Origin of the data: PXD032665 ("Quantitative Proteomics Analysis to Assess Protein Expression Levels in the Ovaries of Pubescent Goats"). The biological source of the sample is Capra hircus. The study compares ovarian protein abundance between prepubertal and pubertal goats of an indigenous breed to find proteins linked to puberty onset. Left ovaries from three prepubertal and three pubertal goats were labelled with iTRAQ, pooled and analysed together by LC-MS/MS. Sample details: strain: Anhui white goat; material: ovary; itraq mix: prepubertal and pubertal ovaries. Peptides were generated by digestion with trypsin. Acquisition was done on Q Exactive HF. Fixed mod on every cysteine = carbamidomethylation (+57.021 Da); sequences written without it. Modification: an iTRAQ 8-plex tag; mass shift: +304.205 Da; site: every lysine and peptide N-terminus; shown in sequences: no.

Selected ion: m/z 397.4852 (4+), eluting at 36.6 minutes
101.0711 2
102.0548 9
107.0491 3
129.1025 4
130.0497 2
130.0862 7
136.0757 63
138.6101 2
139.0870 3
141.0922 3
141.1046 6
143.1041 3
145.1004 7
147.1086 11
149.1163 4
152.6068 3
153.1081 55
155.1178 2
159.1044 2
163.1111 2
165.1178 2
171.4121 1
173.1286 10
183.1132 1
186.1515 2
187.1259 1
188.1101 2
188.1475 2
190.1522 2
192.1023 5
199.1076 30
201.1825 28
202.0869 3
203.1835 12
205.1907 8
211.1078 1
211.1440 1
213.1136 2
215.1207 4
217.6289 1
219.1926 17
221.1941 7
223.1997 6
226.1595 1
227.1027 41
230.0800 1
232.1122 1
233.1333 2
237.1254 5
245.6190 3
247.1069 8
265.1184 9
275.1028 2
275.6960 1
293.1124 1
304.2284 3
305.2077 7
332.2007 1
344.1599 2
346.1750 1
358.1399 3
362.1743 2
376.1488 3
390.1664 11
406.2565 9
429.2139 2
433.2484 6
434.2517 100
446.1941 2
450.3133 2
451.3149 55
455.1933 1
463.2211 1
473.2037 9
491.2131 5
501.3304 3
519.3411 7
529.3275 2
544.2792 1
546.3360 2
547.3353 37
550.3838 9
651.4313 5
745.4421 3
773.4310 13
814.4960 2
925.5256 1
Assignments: 451.3149 = y1 +K, 226.1595 = y1(2+), 550.3838 = y2 +V, 275.6960 = y2(2+), 651.4313 = y3 +T, 814.4960 = y4 +Y, 434.2517 = b1 +E, 547.3353 = b2 +L, 773.4310 = b4 +PE, 925.5256 = y5-H2O, 529.3275 = b2-H2O, 406.2565 = a1, 519.3411 = a2, 199.1076 = PE-CO internal, 211.1440 = LP internal, 227.1027 = PE internal, 247.1069 = YT-H2O internal, 265.1184 = YT internal, 275.1028 = EY-H2O internal, 293.1124 = EY internal, 390.1664 = PEY internal, 491.2131 = PEYT internal, 102.0548 = Imm-E, 136.0757 = Imm-Y
Peptide call: ELPEYTVK
ID confidence: 0.99
Chemical formula: C59[13C]14H119N15[15N]2O21
Calculated mass: 1585.9177 Da
Precursor error: -3.8 ppm
Intensity explained: 58%
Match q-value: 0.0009
Source protein: Vitamin D-binding protein (GC, A0A8C2RP84)
Position in protein: 299-306
Protein's organism: Capra hircus
Observed mass: 1585.912 Da
Residues the ladder does not order: P3-E4